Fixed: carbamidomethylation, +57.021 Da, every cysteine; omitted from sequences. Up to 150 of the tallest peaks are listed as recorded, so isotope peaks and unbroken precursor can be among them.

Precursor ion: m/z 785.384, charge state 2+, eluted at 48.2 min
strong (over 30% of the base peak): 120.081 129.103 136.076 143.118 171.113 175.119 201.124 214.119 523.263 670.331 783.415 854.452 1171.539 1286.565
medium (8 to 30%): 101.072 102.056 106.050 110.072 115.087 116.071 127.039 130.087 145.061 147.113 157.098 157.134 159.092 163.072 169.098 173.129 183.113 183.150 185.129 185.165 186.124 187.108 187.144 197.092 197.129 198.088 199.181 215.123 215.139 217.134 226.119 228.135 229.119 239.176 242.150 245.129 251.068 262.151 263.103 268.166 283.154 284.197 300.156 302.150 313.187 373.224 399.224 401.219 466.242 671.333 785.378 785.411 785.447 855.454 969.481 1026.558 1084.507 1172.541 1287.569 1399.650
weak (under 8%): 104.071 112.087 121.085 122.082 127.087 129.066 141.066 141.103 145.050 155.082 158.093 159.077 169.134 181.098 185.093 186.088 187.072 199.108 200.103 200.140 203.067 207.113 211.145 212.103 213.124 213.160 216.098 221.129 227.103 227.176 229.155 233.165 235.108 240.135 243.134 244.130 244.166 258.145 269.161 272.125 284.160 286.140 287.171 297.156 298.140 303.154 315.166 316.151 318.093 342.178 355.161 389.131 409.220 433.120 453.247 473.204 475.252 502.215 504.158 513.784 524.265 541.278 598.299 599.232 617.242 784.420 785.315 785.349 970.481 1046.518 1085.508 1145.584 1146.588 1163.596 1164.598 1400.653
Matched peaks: y1 (175.12) | y2 (262.15) | y3 (409.22) | y4 (466.24) | y5 (523.26) | y6 (670.33) | y7 (783.42) | y8 (854.45) | y9 (969.48) | y10 (1084.51) | y11 (1171.54) | y12 (1286.57) | y13 (1399.65) | b2 (171.11) | b3 (284.20) | b4 (399.22) | y1-NH3 (158.09) | a2 (143.12) | prec 2+ (785.38) | int LDS-H2O (298.14) | int ALD (300.16) | int LDS (316.15) | int DSD (318.09) | int SDDA (389.13) | int DSDD (433.12) | imm(R-NH3) (112.09) | imm(F) (120.08) | imm(F) M+1 (121.09) | y5 M+1 (524.27) | y6 M+1 (671.33) | y7 M+1 (784.42) | y8 M+1 (855.45) | y9 M+1 (970.48) | y10 M+1 (1085.51) | y11 M+1 (1172.54) | y12 M+1 (1287.57) | y13 M+1 (1400.65)
Best match: VALDSDDALFGGFSR [0.99]
Monoisotopic mass: 1568.7471 Da
Explained intensity: 39%
Backbone bonds with an ion: 13 of 14
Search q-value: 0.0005
Measured neutral mass: 1568.753 Da

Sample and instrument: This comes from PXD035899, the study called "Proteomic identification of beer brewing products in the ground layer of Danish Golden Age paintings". The protease here was trypsin. The instrument was Q Exactive HF, and the fragmentation method was HCD.